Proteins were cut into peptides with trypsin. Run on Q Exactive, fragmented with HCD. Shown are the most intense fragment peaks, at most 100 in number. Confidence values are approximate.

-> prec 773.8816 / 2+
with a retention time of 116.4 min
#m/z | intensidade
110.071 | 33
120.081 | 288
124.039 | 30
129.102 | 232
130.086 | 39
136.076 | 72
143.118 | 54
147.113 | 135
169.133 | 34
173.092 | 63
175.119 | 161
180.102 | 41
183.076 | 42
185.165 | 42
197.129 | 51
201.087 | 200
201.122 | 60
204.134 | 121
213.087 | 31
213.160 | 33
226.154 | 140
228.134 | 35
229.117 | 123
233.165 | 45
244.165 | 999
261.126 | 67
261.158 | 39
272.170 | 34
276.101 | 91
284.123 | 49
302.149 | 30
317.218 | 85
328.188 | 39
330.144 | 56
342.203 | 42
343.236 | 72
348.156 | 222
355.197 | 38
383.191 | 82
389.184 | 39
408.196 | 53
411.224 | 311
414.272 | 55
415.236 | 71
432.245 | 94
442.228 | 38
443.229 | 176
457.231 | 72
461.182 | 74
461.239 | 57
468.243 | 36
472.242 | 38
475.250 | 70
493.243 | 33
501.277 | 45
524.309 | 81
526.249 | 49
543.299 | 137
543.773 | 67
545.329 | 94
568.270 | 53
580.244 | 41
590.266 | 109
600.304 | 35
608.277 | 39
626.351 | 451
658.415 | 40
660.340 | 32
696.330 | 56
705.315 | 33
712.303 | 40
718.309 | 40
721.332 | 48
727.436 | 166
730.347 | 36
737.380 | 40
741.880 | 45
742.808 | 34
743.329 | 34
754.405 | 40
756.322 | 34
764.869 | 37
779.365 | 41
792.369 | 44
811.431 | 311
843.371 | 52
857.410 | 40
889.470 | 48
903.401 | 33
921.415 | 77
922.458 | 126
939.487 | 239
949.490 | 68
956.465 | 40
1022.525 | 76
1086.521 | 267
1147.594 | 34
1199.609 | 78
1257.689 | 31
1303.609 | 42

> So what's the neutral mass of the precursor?
With 1.00728 as the proton mass, (m/z − 1.00728) × 2 = 1545.749 Da.

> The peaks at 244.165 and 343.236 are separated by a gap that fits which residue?
The separation is 99.071, consistent with valine (V) at residue mass 99.068.

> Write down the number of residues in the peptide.
Peptide length = 14 residues.

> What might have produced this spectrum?
EAFLM[+15.9949]QGQPDAVPK
Est. probability: 99%

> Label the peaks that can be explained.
{"y2": 244.165, "y6": 626.351, "y8": 811.431, "F immonium": 120.081, "y10": 1086.521, "y9": 939.487, "y1-H2O": 129.102, "b3": 348.156, "b2": 201.087, "b4-H2O": 443.229, "y2-H2O": 226.154, "y1": 147.113, "y9-NH3": 922.458, "b5-H2O": 590.266, "int(M[+15.9949]Q)": 276.101, "int(PDAV)": 383.191, "y11": 1199.609, "b8": 921.415, "y10-CH4SO": 1022.525, "int(M[+15.9949]QGQ)": 461.182, "y3": 343.236, "int(LM[+15.9949])": 261.126, "y10++": 543.773, "a2": 173.092, "b4": 461.239, "b3-H2O": 330.144, "y4": 414.272, "int(FLM[+15.9949])": 408.196, "int(VP)": 197.129, "int(PDA)": 284.123, "precursor-CH4SO++": 741.880, "int(FL-CO)": 233.165, "b12": 1303.609, "b2-H2O": 183.076, "b8-CH4SO": 857.410, "y7": 754.405, "y7-NH3": 737.380, "int(FL)": 261.158, "int(LM[+15.9949]Q)": 389.184, "y1-NH3": 130.086, "b5": 608.277, "precursor-H2O++": 764.869, "y11++": 600.304, "int(VP-CO)": 169.133, "b8-H2O": 903.401, "int(PD)": 213.087}

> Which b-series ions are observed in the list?
b2, b3, b4, b5, b8 and b12.